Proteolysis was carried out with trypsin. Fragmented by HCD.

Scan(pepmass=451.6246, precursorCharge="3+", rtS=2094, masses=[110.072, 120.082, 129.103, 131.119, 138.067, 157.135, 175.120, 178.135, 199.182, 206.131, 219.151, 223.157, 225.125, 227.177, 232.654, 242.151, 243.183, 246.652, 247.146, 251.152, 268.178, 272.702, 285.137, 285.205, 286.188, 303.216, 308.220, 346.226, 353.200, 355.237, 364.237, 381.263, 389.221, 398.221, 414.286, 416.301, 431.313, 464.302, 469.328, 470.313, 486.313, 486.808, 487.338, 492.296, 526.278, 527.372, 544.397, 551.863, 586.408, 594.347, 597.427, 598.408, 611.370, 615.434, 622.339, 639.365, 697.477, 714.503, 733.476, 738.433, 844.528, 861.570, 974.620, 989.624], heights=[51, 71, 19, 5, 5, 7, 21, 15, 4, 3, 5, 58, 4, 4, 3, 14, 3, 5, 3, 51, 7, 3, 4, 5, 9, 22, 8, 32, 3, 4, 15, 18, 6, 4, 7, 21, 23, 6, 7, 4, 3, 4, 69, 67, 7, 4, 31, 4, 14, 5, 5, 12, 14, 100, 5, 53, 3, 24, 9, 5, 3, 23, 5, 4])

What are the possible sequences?
HILQFVAIKRK
Assignment confidence: almost certain

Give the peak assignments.
y2 303.216; y3 431.313; y4 544.397; y4++ 272.702; y5 615.434; y5++ 308.220; y6 714.503; y7 861.570; y8 989.624; y9++ 551.863; b2 251.152; b3 364.237; b4 492.296; b4++ 246.652; b5 639.365; b6 738.433; y1-H2O 129.103; y2-H2O 285.205; y2-NH3 286.188; y3-NH3 414.286; y4-NH3 527.372; y5-NH3 598.408; y6-NH3 697.477; y8-NH3++ 486.808; b3-H2O 346.226; b5-NH3 622.339; a2 223.157; a4 464.302; a5 611.370; int(IL-CO) 199.182; int(FV-CO) 219.151; int(IL) 227.177; int(LQ) 242.151; int(FV) 247.146; int(ILQ) 355.237; int(LQF) 389.221; int(AIKR) 469.328; imm. H 110.072; imm. F 120.082

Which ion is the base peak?
At m/z 615.434 the ion is y5, which denotes the last 5 residues (AIKRK), charge 1+.

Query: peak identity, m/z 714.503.
Peak m/z 714.503 -> y6: the last 6 residues (VAIKRK), charge 1+.